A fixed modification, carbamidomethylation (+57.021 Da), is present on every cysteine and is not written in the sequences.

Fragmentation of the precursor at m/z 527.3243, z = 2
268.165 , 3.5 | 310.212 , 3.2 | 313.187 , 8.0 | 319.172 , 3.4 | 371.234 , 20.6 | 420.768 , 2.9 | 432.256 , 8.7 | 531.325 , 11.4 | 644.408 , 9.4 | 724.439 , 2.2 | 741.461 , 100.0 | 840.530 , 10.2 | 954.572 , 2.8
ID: VNVPLVLSGR (prob. 99%)
Elemental formula: C47H84N14O13; Mass error: -0.2 ppm; Share of listed intensity explained: 98%; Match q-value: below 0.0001; Protein's organism: Myxococcus xanthus; Order not shown by the fragments: S8-R10
Explained peaks: y7 = 741.461; y7²⁺ = 371.234; y5 = 531.325; y8 = 840.530; y6 = 644.408; y4 = 432.256; b3 = 313.187; y3 = 319.172; internal-VPL = 310.212; y8²⁺ = 420.768; y9 = 954.572; y7-NH3 = 724.439

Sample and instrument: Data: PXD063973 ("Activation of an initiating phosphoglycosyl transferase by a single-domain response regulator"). The sample is from Myxococcus xanthus DK 1622. Experimental condition: strain: DK1622 background; material: cells. Digestion enzyme: trypsin. Instrument: Orbitrap Exploris 480, HCD.